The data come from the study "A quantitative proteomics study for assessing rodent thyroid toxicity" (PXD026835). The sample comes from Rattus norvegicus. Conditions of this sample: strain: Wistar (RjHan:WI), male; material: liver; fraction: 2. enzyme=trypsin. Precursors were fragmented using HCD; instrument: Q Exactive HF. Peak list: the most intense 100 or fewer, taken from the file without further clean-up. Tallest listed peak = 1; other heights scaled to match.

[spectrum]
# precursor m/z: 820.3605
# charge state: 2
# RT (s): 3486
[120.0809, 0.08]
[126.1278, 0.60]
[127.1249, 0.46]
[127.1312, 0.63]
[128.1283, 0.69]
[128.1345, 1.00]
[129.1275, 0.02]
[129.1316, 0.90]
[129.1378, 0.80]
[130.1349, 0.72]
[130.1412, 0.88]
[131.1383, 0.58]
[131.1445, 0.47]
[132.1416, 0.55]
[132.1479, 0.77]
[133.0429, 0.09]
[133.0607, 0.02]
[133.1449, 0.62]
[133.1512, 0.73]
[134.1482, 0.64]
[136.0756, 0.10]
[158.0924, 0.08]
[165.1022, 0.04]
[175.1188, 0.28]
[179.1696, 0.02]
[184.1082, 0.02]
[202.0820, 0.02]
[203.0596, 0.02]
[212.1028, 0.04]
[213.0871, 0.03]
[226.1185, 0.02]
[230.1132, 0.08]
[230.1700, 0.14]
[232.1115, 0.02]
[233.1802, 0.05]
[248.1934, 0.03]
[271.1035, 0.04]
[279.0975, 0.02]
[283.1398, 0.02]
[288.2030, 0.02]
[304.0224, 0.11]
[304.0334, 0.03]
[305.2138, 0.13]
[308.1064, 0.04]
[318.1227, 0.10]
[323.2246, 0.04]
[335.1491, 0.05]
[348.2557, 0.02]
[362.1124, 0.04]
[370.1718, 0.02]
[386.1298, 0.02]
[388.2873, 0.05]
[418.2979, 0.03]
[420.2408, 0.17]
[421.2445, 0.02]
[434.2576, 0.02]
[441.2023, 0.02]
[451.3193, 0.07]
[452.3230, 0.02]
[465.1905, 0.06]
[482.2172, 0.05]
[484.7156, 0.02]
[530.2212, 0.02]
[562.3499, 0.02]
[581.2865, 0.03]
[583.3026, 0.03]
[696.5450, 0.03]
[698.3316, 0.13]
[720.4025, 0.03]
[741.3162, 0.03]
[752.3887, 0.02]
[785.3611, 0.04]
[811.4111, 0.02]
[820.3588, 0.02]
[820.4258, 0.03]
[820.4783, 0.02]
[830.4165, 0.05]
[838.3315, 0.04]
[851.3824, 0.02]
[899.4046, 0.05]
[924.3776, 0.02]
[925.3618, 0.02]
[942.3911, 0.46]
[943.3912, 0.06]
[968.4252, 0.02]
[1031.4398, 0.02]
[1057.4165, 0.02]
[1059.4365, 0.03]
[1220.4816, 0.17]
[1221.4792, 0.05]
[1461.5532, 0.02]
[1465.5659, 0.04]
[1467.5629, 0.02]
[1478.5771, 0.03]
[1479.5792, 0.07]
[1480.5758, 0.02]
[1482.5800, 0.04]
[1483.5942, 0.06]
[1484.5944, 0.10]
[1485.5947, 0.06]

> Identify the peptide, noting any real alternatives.
#1 (+304.21)-DYDSNC(+57.02)VFC(+57.02)R	high

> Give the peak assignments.
mz,ion
120.0809,imm(F)
126.1278,reporter ion
127.1249,reporter ion
127.1312,reporter ion
128.1283,reporter ion
128.1345,reporter ion
129.1275,reporter ion
129.1316,reporter ion
129.1378,reporter ion
130.1349,reporter ion
130.1412,reporter ion
131.1383,reporter ion
131.1445,reporter ion
132.1416,reporter ion
132.1479,reporter ion
133.0429,imm(C(cam))
133.1449,reporter ion
133.1512,reporter ion
134.1482,reporter ion
136.0756,imm(Y)
158.0924,y1-NH3
175.1188,y1
202.0820,int SN
279.0975,int YD
305.2138,whole tag
308.1064,int FC(+57.02)
318.1227,y2-NH3
335.1491,y2
362.1124,int SNC(+57.02)
420.2408,b1
421.2445,b1+i
465.1905,y3-NH3
482.2172,y3
581.2865,y4
583.3026,b2
698.3316,b3
741.3162,y5
785.3611,b4
820.3588,precursor^2
838.3315,y6-NH3
899.4046,b5
924.3776,y7-H2O
925.3618,y7-NH3
942.3911,y7
943.3912,y7+i
1031.4398,a6
1057.4165,y8
1059.4365,b6
1220.4816,y9
1221.4792,y9+i

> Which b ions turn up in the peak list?
b1, b2, b3, b4, b5 and b6.

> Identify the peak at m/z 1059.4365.
m/z 1059.4365 represents b6, namely the first 6 residues (DYDSNC), charge 1+.

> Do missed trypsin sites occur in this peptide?
None.

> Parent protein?
Adenosine 5'-monophosphoramidase HINT3 (Hint3, Q8K3P7), residues 36 to 45.